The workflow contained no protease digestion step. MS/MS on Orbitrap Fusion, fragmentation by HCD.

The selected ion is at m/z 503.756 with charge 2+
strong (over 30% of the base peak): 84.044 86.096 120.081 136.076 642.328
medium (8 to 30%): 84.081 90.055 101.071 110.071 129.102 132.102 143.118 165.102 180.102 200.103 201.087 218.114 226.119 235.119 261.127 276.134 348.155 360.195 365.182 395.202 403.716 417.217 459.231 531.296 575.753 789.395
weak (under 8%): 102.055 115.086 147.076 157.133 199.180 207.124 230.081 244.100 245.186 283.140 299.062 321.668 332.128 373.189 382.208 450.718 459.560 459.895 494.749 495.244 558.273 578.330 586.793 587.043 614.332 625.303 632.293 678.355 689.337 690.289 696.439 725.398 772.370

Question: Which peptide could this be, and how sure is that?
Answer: IM(ox)VGPQFQA (99%)

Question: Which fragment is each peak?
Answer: 120.08 immonium F, 86.10 immonium L/I, 642.33 b6, 84.04 immonium Q-NH3, 276.13 int(QF), 417.22 b4, 101.07 immonium Q, 789.40 b7, 261.13 b2, 200.10 y2-H2O, 201.09 y2-NH3, 218.11 y2, 360.20 b3, 226.12 int(PQ), 365.18 y3, 348.16 y3-NH3, 90.06 y1, 283.14 int(GPQ), 495.24 precursor-NH3 2+, 578.33 b6-CH4SO, 382.21 int(VGPQ), 725.40 b7-CH4SO, 625.30 b6-NH3, 772.37 b7-NH3, 494.75 precursor-H2O 2+, 373.19 int(PQF), 614.33 a6

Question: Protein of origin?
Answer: Mesoderm induction early response protein 2 (MIER2, Q8N344), residues 197 to 205.

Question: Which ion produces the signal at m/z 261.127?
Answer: The signal at m/z 261.127 is annotated b2: the first 2 residues (IM), charge 1+.